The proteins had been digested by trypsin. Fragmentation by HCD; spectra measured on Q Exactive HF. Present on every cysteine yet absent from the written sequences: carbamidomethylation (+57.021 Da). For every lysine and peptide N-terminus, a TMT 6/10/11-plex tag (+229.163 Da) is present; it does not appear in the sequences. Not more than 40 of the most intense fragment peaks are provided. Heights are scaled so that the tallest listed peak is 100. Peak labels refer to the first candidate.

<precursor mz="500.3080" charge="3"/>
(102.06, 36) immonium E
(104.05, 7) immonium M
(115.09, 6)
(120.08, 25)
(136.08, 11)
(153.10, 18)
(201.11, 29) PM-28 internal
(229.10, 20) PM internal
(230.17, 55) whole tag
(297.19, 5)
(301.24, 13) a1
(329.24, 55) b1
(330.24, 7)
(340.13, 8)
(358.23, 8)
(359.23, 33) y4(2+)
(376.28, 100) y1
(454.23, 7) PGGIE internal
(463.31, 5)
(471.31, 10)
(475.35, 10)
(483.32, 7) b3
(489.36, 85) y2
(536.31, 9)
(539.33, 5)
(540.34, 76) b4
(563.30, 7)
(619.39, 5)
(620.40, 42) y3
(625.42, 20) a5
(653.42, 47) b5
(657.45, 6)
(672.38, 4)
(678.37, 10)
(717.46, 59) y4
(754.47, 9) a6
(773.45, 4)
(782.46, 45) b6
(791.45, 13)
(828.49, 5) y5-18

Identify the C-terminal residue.
Lysine (K)

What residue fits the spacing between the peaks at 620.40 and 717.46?
The gap equals 97.06 and corresponds to proline (P), which has a residue mass of 97.05.

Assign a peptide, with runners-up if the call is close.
{"VPGGIEPMLK": "99%"}